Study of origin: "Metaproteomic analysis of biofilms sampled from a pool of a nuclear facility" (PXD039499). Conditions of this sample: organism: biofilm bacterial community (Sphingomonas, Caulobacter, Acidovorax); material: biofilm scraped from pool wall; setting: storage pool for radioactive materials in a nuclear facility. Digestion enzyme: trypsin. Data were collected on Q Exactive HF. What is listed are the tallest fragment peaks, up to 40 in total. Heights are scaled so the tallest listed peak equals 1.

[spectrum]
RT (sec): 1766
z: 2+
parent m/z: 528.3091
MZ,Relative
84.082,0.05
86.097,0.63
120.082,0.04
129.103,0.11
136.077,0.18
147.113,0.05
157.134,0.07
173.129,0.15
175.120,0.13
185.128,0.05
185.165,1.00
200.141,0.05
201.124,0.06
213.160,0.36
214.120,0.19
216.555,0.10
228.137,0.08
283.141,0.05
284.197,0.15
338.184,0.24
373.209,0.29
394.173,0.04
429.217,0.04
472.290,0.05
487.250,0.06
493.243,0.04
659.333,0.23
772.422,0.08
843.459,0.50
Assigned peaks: 185.165 [a2], 86.097 [imm(L/I)], 843.459 [y8], 213.160 [b2], 373.209 [y3], 659.333 [y6], 284.197 [b3], 129.103 [y1-H2O], 772.422 [y7], 157.134 [internal IA-CO], 487.250 [y4], 283.141 [internal ANP], 147.113 [y1], 84.082 [imm(K-NH3)], 185.128 [internal IA]
Best candidate: VIALTANPEK
Confidence in the match: 0.99
Alternatives: n/a
PTMs: none; Formula: C47H82N12O15; Share of listed intensity explained: 72%; Backbone bonds with an ion: 6 of 9; Measured neutral mass: 1054.604 Da; Order taken from the database: V1-I2, T5-A6, P8-E9